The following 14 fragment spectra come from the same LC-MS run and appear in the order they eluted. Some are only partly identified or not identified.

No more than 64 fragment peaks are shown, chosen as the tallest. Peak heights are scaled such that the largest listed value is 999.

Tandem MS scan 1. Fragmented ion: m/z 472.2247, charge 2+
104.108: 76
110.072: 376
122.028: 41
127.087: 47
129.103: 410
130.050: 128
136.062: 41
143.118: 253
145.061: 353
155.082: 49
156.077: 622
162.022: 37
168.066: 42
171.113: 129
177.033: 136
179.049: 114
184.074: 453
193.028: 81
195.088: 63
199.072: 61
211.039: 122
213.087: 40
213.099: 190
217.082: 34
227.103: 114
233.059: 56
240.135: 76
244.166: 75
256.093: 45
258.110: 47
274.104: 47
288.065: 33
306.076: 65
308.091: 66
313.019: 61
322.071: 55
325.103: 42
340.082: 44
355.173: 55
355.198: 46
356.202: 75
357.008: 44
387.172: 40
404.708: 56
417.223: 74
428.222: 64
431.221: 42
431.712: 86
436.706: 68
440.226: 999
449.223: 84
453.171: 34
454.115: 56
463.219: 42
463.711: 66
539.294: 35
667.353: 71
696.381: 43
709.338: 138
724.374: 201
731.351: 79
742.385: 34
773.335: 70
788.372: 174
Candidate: AVM[+15.9949]REQGH
Confidence in the match: 0.95
Alternatives: none close
Monoisotopic mass: 942.4341 Da
Backbone bonds with an ion: 4 of 7
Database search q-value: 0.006
Fragment assignments: 440.226: precursor-CH4SO 2+ | 156.077: y1 | 110.072: Imm-H | 143.118: a2 | 724.374: b7-CH4SO | 213.099: y2 | 788.372: b7 | 709.338: y6-CH4SO | 171.113: b2 | 731.351: b6 | 667.353: b6-CH4SO | 773.335: y6 | 436.706: y7 2+ | 463.711: precursor-NH3 2+ | 195.088: y2-H2O | 404.708: y7-CH4SO 2+ | 355.173: y6-CH4SO 2+ | 463.219: precursor-H2O 2+ | 387.172: y6 2+ | 539.294: b5-CH4SO | 453.171: y4-NH3

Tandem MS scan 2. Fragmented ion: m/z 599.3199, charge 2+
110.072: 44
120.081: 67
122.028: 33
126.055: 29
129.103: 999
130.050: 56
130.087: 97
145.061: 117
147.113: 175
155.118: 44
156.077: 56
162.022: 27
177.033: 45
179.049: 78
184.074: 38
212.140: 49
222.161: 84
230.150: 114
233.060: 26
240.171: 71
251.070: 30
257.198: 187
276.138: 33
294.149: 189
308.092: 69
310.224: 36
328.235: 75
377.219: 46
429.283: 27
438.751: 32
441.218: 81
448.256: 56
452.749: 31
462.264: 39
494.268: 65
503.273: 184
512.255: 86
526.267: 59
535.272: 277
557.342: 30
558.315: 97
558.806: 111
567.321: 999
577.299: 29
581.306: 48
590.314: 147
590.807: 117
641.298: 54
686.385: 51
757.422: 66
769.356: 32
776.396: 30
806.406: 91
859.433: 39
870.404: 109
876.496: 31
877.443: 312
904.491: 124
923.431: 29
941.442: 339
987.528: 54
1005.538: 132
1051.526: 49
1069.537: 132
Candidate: KKATQEAFM[+15.9949]K
Confidence in the match: 0.99
Alternatives: none close
Monoisotopic mass: 1196.6223 Da
Backbone bonds with an ion: 9 of 9
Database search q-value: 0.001
Fragment assignments: 129.103: y1-H2O | 567.321: precursor-CH4SO 2+ | 941.442: y8 | 877.443: y8-CH4SO | 535.272: y9 2+ | 294.149: y2 | 257.198: b2 | 503.273: y9-CH4SO 2+ | 147.113: y1 | 590.314: precursor-H2O 2+ | 1005.538: y9-CH4SO | 1069.537: y9 | 904.491: b8 | 590.807: precursor-NH3 2+ | 230.150: y2-CH4SO | 870.404: y7 | 130.087: y1-NH3 | 806.406: y7-CH4SO | 512.255: y4 | 441.218: y3 | 328.235: b3 | 240.171: b2-NH3 | 120.081: Imm-F | 757.422: b7 | 526.267: b9 2+ | 448.256: y4-CH4SO | 987.528: b9-CH4SO | 641.298: y5 | 686.385: b6 | 1051.526: b9 | 377.219: y3-CH4SO | 310.224: b3-H2O | 276.138: y2-H2O | 769.356: y6 | 876.496: a8 | 452.749: b8 2+ | 557.342: b5 | 923.431: y8-H2O | 577.299: y5-CH4SO | 429.283: b4

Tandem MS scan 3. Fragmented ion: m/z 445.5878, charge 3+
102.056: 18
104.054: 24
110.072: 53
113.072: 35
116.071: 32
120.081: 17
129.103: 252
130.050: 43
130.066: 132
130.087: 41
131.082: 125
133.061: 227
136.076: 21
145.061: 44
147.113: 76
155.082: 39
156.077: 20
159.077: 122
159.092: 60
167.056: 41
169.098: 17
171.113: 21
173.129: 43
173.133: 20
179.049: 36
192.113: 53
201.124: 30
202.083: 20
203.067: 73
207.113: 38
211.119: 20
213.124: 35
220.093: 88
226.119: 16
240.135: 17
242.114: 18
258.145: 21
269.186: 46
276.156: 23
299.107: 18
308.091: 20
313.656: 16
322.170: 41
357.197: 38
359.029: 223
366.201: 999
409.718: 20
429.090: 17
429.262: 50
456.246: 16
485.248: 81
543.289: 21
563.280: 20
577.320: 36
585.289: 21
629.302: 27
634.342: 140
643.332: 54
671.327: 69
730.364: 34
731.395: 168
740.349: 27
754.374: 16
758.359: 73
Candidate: KTVAMKISQKNS
Confidence in the match: 0.60
Alternatives: none of these - 0.40
Fragment assignments: 220.093: y2 | 203.067: y2-NH3 | 213.124: b2-NH3 | 104.054: Imm-M | 202.083: y2-H2O | 563.280: y5

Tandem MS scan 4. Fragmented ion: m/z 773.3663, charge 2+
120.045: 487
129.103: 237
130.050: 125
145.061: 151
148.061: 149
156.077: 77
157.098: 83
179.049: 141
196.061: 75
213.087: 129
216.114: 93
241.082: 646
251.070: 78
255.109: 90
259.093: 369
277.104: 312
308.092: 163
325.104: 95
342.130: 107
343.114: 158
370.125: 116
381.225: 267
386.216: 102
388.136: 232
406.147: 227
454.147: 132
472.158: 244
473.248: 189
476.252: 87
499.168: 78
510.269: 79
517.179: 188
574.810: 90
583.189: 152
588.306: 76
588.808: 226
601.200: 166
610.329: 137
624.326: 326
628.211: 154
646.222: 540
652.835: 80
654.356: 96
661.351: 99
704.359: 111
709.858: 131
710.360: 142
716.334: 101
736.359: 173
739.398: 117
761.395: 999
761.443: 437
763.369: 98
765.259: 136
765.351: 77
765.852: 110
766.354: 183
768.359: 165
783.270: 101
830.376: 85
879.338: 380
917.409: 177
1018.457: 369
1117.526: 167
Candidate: GVNGTVTSNGADSPRN
Confidence in the match: 0.90
Alternatives: none close
Monoisotopic mass: 1544.7179 Da
Backbone bonds with an ion: 8 of 15
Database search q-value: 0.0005
Fragment assignments: 1018.457: y10 | 129.103: a2 | 473.248: y4 | 917.409: y9 | 1117.526: y11 | 386.216: y3 | 716.334: y7 | 830.376: y8 | 157.098: b2 | 510.269: b6-H2O

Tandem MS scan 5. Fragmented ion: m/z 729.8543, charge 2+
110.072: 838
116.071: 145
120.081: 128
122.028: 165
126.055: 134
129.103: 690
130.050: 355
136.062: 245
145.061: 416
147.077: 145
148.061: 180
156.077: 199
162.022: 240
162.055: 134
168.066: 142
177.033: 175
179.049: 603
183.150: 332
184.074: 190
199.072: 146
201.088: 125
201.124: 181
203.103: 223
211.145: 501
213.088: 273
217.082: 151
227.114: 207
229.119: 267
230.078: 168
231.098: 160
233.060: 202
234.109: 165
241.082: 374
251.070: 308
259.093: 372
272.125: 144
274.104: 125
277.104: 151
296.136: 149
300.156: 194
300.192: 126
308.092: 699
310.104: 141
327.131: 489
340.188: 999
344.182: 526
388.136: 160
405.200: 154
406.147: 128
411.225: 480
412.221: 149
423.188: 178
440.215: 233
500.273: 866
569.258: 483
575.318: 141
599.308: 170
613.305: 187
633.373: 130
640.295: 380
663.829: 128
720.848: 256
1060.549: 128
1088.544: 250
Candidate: VEAISDRTCIHTN
Confidence in the match: 0.95
Alternatives: none close
Monoisotopic mass: 1457.6933 Da
Backbone bonds with an ion: 6 of 12
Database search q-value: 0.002
Fragment assignments: 500.273: b5 | 110.072: Imm-H | 229.119: b2 | 720.848: precursor-H2O 2+ | 1088.544: b10 | 300.156: b3 | 613.305: b11 2+ | 201.124: a2 | 234.109: y2 | 217.082: y2-NH3 | 663.829: b12 2+ | 1060.549: a10

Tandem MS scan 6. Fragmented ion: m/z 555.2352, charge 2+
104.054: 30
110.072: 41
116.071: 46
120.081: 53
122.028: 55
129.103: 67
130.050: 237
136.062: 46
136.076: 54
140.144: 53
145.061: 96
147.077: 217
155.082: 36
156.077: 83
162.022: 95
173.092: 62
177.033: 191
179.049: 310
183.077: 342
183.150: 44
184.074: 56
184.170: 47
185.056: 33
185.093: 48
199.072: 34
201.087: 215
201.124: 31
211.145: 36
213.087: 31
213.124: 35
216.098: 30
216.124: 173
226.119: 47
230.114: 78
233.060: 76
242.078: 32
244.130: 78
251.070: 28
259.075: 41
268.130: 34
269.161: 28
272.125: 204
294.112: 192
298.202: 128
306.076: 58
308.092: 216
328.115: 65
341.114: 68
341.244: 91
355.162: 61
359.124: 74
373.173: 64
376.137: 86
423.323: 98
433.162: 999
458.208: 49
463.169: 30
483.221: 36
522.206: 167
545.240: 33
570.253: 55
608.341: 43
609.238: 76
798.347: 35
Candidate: [+42.0106]-SAATQSPMM[+15.9949]Q
Confidence in the match: 0.98
Alternatives: none close
Monoisotopic mass: 1108.4529 Da
Backbone bonds with an ion: 8 of 9
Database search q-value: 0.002
Fragment assignments: 183.077: b2-H2O | 130.050: b1 | 147.077: y1 | 201.087: b2 | 272.125: b3 | 294.112: y2 | 522.206: y4 | 376.137: internal PMM[+15.9949] | 230.114: y2-CH4SO | 244.130: a3 | 609.238: y5 | 373.173: b4 | 173.092: a2 | 355.162: b4-H2O | 570.253: b6-H2O | 458.208: y4-CH4SO | 483.221: b5-H2O | 798.347: b8-H2O | 545.240: y5-CH4SO | 104.054: Imm-M | 463.169: internal SPMM[+15.9949]

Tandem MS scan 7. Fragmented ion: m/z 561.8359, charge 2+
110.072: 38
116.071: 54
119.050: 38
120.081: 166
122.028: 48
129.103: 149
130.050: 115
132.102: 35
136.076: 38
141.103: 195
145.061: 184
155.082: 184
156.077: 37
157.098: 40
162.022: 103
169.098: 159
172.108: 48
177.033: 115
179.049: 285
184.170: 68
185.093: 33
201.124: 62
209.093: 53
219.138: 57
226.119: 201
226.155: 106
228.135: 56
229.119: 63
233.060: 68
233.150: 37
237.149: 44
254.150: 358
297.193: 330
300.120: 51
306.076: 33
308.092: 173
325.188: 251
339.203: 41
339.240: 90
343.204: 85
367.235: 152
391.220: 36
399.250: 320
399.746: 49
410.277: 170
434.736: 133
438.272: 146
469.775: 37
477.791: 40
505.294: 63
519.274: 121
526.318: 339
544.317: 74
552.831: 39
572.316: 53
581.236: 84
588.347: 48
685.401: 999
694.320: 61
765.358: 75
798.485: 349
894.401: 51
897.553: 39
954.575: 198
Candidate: APGVLPGKRDL
Confidence in the match: 0.99
Alternatives: none close
Monoisotopic mass: 1121.6557 Da
Backbone bonds with an ion: 7 of 10
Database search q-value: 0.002
Fragment assignments: 685.401: y6 | 254.150: internal PGV | 798.485: y7 | 526.318: y10 2+ | 297.193: a4 | 325.188: b4 | 226.119: b3 | 954.575: y9 | 141.103: a2 | 155.082: internal PG | 410.277: a5 | 169.098: b2 | 367.235: internal PGVL | 129.103: internal GV-CO | 438.272: b5 | 343.204: y6 2+ | 229.119: y2-H2O | 399.746: y7 2+ | 588.347: y5 | 477.791: y9 2+ | 157.098: internal GV | 552.831: precursor-H2O 2+ | 897.553: y8 | 132.102: y1

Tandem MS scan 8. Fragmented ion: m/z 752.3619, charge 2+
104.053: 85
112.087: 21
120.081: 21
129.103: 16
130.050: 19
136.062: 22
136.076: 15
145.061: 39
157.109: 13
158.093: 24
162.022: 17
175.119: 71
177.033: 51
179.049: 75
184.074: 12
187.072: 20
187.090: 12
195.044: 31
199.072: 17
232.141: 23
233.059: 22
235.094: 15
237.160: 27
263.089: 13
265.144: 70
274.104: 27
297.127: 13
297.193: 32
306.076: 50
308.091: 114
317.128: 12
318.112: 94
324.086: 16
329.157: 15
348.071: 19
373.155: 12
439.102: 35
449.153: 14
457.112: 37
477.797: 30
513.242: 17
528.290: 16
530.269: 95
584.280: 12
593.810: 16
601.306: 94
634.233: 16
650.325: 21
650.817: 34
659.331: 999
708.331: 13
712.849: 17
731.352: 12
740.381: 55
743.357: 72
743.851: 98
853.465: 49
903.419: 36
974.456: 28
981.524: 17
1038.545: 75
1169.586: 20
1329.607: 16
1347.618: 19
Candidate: ADMMGQLRAPSNGR
Confidence in the match: 0.99
Alternatives: none close
Monoisotopic mass: 1502.7082 Da
Backbone bonds with an ion: 8 of 13
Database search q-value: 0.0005
Fragment assignments: 659.331: y12 2+ | 743.851: precursor-NH3 2+ | 530.269: y5 | 601.306: y6 | 318.112: b3 | 104.053: Imm-M | 1038.545: y10-NH3 | 743.357: precursor-H2O 2+ | 175.119: y1 | 740.381: y7-NH3 | 853.465: y8-NH3 | 903.419: b8 | 650.817: y12-NH3 2+ | 974.456: b9 | 158.093: y1-NH3 | 232.141: y2 | 112.087: Imm-R-NH3 | 650.325: y12-H2O 2+ | 1169.586: y11-NH3 | 187.072: b2 | 513.242: y5-NH3 | 981.524: y9-NH3 | 634.233: b6 | 528.290: y10 2+ | 1329.607: b13 | 593.810: y11 2+ | 235.094: internal MM-CO | 329.157: y3-NH3 | 449.153: b4 | 708.331: y13-NH3 2+ | 263.089: internal MM | 157.109: y1-H2O | 317.128: internal MGQ | 584.280: y6-NH3

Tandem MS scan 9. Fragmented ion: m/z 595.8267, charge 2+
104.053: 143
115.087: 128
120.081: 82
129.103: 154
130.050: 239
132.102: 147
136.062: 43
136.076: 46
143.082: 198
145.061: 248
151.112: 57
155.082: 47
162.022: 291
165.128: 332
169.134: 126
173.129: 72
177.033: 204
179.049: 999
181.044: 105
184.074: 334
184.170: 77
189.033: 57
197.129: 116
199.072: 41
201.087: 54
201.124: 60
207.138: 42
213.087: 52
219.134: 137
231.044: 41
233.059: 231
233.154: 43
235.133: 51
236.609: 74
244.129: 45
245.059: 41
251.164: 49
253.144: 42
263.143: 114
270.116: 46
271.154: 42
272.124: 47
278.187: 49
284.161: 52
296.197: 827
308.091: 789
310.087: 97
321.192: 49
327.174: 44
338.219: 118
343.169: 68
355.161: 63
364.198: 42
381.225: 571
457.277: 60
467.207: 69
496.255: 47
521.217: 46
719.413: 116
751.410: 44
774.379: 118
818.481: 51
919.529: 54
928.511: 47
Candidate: AAETVTKGGIML
Confidence in the match: 0.90
Alternatives: none close
Monoisotopic mass: 1189.6377 Da
Backbone bonds with an ion: 6 of 11
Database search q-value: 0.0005
Fragment assignments: 143.082: b2 | 132.102: y1 | 104.053: Imm-M | 115.087: a2 | 719.413: y7 | 263.143: y2 | 355.161: b4-H2O | 919.529: y9 | 818.481: y8 | 272.124: b3 | 928.511: b10 | 244.129: a3

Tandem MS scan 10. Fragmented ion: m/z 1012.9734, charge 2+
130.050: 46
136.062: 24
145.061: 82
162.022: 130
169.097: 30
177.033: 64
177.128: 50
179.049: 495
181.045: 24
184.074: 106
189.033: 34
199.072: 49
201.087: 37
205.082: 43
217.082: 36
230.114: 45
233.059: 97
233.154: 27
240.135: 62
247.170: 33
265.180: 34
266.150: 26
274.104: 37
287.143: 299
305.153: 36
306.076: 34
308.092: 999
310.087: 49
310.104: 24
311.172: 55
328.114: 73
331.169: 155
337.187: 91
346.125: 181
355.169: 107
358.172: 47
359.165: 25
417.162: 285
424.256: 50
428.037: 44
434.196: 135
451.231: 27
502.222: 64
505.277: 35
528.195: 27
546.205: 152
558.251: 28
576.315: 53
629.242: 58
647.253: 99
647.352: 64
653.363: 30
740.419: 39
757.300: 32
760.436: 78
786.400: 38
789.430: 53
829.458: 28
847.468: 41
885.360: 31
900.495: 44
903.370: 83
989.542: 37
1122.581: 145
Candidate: [+42.0106]-SSEAETQQPPAAPAAALSAAD
Confidence in the match: 0.90
Alternatives: none close
Monoisotopic mass: 2023.9334 Da
Backbone bonds with an ion: 9 of 20
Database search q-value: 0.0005
Fragment assignments: 417.162: b4 | 346.125: b3 | 546.205: b5 | 1122.581: y13 | 647.253: b6 | 337.187: internal PPAA | 903.370: b8 | 328.114: b3-H2O | 240.135: internal PAA | 629.242: b6-H2O | 311.172: internal AAPA | 424.256: internal PAAAL | 199.072: b2-H2O | 358.172: internal TQQ | 130.050: b1 | 230.114: internal SAA | 205.082: y2 | 786.400: y9 | 217.082: b2 | 505.277: internal PPAAPA | 757.300: b7-H2O | 885.360: b8-H2O | 528.195: b5-H2O | 451.231: internal QQPP | 266.150: internal PPA

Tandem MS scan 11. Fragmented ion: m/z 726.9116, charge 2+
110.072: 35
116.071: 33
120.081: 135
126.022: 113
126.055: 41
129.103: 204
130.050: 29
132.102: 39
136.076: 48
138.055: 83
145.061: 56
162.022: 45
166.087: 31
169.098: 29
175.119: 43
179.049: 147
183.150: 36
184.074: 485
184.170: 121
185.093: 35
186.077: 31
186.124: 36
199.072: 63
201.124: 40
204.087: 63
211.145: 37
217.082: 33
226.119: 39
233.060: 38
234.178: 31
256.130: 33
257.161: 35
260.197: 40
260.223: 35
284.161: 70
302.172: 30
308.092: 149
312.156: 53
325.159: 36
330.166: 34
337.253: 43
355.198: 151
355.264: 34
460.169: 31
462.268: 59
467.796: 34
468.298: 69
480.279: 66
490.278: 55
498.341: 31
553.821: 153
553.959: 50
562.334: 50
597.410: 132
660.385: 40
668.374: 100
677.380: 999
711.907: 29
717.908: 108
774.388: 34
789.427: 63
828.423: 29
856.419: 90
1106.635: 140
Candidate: [+42.0106]-SSLPGSREPLLRV
Confidence in the match: 0.90
Alternatives: none close
Monoisotopic mass: 1451.8096 Da
Backbone bonds with an ion: 5 of 12
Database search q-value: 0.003
Fragment assignments: 553.821: y10-NH3 2+ | 1106.635: y10-NH3 | 597.410: y5 | 717.908: precursor-H2O 2+ | 668.374: b12 2+ | 856.419: b8 | 199.072: b2-H2O | 312.156: b3-H2O | 562.334: y10 2+ | 257.161: y2-NH3 | 330.166: b3 | 217.082: b2 | 302.172: a3 | 130.050: b1 | 828.423: a8

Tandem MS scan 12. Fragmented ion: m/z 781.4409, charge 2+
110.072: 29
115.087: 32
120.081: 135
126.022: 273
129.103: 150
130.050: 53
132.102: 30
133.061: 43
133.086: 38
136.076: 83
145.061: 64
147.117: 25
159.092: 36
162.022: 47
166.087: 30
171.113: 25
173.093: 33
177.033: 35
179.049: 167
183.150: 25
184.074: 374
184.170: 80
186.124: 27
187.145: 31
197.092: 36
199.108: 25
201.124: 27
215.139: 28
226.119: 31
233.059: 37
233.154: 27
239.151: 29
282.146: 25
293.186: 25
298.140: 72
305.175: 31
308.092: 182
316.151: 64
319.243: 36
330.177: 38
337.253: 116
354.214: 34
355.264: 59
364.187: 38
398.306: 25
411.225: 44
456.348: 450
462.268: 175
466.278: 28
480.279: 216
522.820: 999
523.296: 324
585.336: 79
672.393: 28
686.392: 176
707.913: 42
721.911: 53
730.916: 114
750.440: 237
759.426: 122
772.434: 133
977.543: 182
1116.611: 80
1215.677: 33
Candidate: [+42.0106]-TATLRPYLSAVRAT
Confidence in the match: 0.99
Alternatives: none close
Monoisotopic mass: 1560.8624 Da
Backbone bonds with an ion: 6 of 13
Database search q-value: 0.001
Fragment assignments: 977.543: y9 | 686.392: b12 2+ | 772.434: precursor-H2O 2+ | 136.076: Imm-Y | 1116.611: b10 | 585.336: b5 | 298.140: b3-H2O | 316.151: b3 | 721.911: b13 2+ | 411.225: b4-H2O | 364.187: internal YLS | 330.177: y3-NH3 | 197.092: b2-H2O | 173.093: y2-H2O | 1215.677: b11

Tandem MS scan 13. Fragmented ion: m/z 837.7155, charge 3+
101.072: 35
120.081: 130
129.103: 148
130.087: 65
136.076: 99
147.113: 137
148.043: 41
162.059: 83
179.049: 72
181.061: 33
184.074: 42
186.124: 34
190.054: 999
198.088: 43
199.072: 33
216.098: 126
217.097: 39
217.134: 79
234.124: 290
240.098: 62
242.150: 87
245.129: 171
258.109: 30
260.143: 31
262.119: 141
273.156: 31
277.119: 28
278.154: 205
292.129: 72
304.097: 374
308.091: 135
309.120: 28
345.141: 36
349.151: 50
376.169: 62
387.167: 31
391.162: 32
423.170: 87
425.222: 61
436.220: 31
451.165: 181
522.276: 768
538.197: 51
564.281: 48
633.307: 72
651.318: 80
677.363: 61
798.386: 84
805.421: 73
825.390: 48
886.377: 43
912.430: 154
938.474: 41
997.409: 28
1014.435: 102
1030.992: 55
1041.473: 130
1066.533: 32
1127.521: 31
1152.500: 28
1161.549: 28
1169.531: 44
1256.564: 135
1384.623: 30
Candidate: [+42.0106]-M[+15.9949]NFSGKYQLQSQENFEPFMK
Confidence in the match: 0.99
Alternatives: none close
Monoisotopic mass: 2510.1246 Da
Backbone bonds with an ion: 17 of 19
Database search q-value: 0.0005
Fragment assignments: 190.054: b1 | 522.276: y4 | 304.097: b2 | 234.124: internal NF-CO | 278.154: y2 | 451.165: b3 | 245.129: internal PF | 912.430: y7 | 129.103: y1-H2O | 262.119: internal NF | 147.113: y1 | 1256.564: y10 | 1041.473: y8 | 120.081: Imm-F | 216.098: internal QS | 1014.435: b8 | 136.076: Imm-Y | 423.170: a3 | 242.150: internal QL | 798.386: y6 | 162.059: a1 | 651.318: y5 | 217.134: internal PF-CO | 633.307: y5-H2O | 292.129: internal YQ | 130.087: y1-NH3 | 376.169: internal PFM | 240.098: b2-CH4SO | 425.222: y3 | 1030.992: y17 2+ | 538.197: b4 | 349.151: internal NFS | 1169.531: y9 | 198.088: internal QS-H2O | 886.377: b7 | 345.141: internal SQE | 101.072: Imm-Q | 186.124: internal GK | 391.162: internal ENF | 273.156: internal SGK | 436.220: internal SGKY | 260.143: y2-H2O | 387.167: b3-CH4SO | 1127.521: b9 | 258.109: internal QE | 1384.623: y11 | 1152.500: y9-NH3 | 277.119: internal FE | 1161.549: y19 2+ | 997.409: b8-NH3

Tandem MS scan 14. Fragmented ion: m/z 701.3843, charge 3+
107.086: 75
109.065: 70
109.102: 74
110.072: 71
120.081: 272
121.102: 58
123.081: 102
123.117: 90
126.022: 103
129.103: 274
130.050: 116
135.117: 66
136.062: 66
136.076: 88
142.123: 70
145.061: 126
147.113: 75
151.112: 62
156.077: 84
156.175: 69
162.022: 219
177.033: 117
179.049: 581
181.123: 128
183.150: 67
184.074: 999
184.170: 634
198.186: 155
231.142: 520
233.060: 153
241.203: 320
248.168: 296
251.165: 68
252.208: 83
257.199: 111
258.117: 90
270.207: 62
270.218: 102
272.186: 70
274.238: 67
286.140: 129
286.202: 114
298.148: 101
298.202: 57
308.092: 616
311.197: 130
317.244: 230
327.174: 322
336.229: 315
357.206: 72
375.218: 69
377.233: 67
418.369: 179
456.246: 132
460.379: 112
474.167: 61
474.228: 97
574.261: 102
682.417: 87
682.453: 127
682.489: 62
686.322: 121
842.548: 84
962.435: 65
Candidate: RASQQDFENALNQVKLLK
Confidence in the match: 0.90
Alternatives: none close
Monoisotopic mass: 2101.1280 Da
Backbone bonds with an ion: 5 of 17
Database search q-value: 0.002
Fragment assignments: 129.103: y1-H2O | 120.081: Imm-F | 686.322: b6 | 574.261: b10 2+ | 842.548: y7 | 147.113: y1 | 962.435: b8

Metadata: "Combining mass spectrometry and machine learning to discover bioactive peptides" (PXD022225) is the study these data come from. Material from Mus musculus was analysed. Conditions of this sample: material: liver; strain: C57BL/KS; genotype: Lepr db/+; health: lean control; time: age 15 weeks. Enzyme: none (no digestion step). These are HCD spectra.